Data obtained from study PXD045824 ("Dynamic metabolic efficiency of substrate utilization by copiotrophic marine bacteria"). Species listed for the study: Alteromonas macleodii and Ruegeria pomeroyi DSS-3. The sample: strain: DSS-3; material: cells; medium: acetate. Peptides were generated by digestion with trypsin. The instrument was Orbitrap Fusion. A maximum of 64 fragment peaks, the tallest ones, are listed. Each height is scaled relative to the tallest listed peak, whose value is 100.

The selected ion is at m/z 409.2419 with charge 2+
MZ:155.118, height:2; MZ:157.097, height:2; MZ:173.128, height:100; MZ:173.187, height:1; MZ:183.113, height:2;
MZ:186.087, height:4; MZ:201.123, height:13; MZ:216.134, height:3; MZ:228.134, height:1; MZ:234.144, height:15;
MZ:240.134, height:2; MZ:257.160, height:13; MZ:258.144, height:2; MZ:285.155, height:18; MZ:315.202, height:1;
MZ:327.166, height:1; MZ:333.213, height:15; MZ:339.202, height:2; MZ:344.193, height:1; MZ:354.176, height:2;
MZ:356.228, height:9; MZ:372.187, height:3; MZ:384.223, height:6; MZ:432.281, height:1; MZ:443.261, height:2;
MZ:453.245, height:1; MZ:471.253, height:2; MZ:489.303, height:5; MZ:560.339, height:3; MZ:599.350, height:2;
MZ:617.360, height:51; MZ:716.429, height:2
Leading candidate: TVGAGVVSK (99%)
Modifications: none
Theoretical neutral mass: 816.4705 Da
Explained intensity: 84%
Measured neutral mass: 816.469 Da
Assigned peaks: 157.097 = int. VG, 173.128 = a(2), 183.113 = b(2)-H2O, 186.087 = int. GAG, 201.123 = b(2), 216.134 = y(2)-H2O, 228.134 = int. VGA, 234.144 = y(2), 240.134 = b(3)-H2O, 258.144 = b(3), 285.155 = int. VGAG, 315.202 = y(3)-H2O, 333.213 = y(3), 432.281 = y(4), 489.303 = y(5), 560.339 = y(6), 599.350 = y(7)-H2O, 617.360 = y(7), 716.429 = y(8)